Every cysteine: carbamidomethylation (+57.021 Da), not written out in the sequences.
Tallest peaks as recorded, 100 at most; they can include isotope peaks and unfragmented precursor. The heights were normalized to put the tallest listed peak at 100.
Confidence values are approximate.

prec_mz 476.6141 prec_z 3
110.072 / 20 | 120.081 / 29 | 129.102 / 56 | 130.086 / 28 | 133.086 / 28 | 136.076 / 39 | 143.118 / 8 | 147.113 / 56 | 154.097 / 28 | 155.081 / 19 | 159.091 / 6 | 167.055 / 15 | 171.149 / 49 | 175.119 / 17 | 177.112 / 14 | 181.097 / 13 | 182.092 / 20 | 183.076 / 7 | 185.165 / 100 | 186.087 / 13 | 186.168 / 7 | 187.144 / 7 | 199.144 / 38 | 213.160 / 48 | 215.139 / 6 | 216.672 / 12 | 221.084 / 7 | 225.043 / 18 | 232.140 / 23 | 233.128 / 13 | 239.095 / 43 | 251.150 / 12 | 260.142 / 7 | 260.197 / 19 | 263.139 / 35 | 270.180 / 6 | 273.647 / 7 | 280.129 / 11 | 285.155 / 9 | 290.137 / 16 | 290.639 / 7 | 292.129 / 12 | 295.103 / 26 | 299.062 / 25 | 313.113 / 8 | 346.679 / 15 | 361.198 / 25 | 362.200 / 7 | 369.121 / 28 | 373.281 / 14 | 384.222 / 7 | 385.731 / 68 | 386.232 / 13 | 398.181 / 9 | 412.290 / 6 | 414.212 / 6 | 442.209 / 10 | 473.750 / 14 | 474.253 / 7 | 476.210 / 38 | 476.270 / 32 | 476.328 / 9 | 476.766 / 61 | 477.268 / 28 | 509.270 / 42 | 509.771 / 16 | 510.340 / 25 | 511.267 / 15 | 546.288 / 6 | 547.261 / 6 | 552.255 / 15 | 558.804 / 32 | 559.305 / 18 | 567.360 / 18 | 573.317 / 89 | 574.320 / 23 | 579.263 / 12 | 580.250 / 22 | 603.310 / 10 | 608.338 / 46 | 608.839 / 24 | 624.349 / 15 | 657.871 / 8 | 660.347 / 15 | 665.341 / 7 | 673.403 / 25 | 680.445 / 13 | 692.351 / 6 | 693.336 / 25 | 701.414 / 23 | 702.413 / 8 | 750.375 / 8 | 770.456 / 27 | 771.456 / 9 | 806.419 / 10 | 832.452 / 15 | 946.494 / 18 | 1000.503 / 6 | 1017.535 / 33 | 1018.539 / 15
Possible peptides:
1. IVVVANMKPVAMR (confident, 99%)
Modifications: none; Molecular formula: C63H114N18O15S2; Share of listed intensity explained: 30%; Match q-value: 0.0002; Protein match: Nucleic acid-binding protein (A0A0F7SIR2); Location: 296-308; Protein's organism: Phaffia rhodozyma; Neutral mass: 1426.820 Da; Order taken from the database: P9-M12
Fragment ions:
  175.119 y1
  185.165 a2
  186.168 a2 isotope
  213.160 b2
  270.180 int(VVA)
  285.155 int(VAN)
  384.222 int(VVAN)
  473.750 y8++
  474.253 y8++ isotope
  509.270 y9++
  509.771 y9++ isotope
  558.804 y10++
  559.305 y10++ isotope
  573.317 y5
  574.320 y5 isotope
  608.338 y11++
  608.839 y11++ isotope
  657.871 y12++
  701.414 y6
  702.413 y6 isotope
  832.452 y7
  946.494 y8
  1000.503 y9-NH3
  1017.535 y9
  1018.539 y9 isotope

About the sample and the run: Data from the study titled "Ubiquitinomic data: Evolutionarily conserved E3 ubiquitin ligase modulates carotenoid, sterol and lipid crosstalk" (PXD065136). Organism: Phaffia rhodozyma. The study asks how the E3 ubiquitin ligase PTR1 regulates carotenoid, sterol and lipid metabolism in the astaxanthin-producing yeast Xanthophyllomyces dendrorhous. Ubiquitinated peptides from wild-type strain CBS 6938 cells were compared with those from a PTR1-disrupted mutant. The sample: strain: CBS 6938; genotype: wild type; material: cells; time: 12 h culture; extract: K-ε-GG ubiquitin remnant peptide enrichment. The sample was digested using trypsin. Instrument: Q Exactive HF-X (fragmentation by HCD).